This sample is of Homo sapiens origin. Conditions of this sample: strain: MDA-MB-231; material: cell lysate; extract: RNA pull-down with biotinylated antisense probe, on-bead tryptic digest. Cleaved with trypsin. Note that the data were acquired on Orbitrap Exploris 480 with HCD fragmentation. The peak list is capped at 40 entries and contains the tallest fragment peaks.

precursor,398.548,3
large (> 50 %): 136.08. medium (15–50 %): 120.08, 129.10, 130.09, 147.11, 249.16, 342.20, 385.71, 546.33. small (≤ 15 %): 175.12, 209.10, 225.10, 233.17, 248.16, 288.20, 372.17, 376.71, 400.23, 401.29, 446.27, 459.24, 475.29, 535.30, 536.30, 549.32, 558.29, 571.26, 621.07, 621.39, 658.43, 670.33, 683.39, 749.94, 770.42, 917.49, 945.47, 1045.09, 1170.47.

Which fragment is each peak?
| m/z | ion |
|---|---|
| 147.11 | y(1) |
| 248.16 | y(2) |
| 475.29 | y(4) |
| 546.33 | y(5) |
| 683.39 | y(6) |
| 342.20 | y(6)^2 |
| 770.42 | y(7) |
| 385.71 | y(7)^2 |
| 917.49 | y(8) |
| 459.24 | y(8)^2 |
| 129.10 | y(1)-H2O |
| 130.09 | y(1)-NH3 |
| 376.71 | y(7)-H2O^2 |
| 249.16 | a(2) |
| 209.10 | int(HA) |
| 225.10 | int(SH) |
| 372.17 | int(FSH) |
| 120.08 | immonium F |
| 136.08 | immonium Y |

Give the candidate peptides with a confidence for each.
YIFSHAQVTK
Posterior probability: 99%

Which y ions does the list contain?
y1, y2, y4, y5, y6, y7 and y8.